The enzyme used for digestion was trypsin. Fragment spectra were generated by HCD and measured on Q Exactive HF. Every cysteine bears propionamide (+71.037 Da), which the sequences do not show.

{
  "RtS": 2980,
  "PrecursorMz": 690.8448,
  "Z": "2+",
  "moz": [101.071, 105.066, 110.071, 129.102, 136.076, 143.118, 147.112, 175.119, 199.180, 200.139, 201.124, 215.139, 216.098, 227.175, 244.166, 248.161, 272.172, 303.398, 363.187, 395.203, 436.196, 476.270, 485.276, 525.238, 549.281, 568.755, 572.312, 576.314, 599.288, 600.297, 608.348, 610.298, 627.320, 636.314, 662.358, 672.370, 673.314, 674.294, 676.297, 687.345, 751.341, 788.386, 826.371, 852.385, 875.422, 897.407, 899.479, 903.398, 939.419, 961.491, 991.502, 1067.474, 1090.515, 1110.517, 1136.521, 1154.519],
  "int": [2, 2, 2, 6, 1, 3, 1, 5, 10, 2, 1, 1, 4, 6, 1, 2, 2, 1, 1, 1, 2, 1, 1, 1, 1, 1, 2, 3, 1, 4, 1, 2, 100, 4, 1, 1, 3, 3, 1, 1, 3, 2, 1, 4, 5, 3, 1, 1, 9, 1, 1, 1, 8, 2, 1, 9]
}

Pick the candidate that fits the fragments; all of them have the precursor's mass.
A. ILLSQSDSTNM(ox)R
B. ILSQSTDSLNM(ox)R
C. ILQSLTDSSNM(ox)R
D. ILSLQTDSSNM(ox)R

Selected: B, ILSQSTDSLNM(ox)R.

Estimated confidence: 99%
Assignments: 101.071 (Q immonium), 175.119 (y1), 199.180 (a2), 227.175 (b2), 436.196 (y3), 525.238 (y9-H2O 2+), 549.281 (y4), 568.755 (y10-H2O 2+), 572.312 (y5-CH4SO), 636.314 (y5), 687.345 (y6-CH4SO), 751.341 (y6), 788.386 (y7-CH4SO), 852.385 (y7), 875.422 (y8-CH4SO), 939.419 (y8), 1067.474 (y9), 1090.515 (y10-CH4SO), 1154.519 (y10)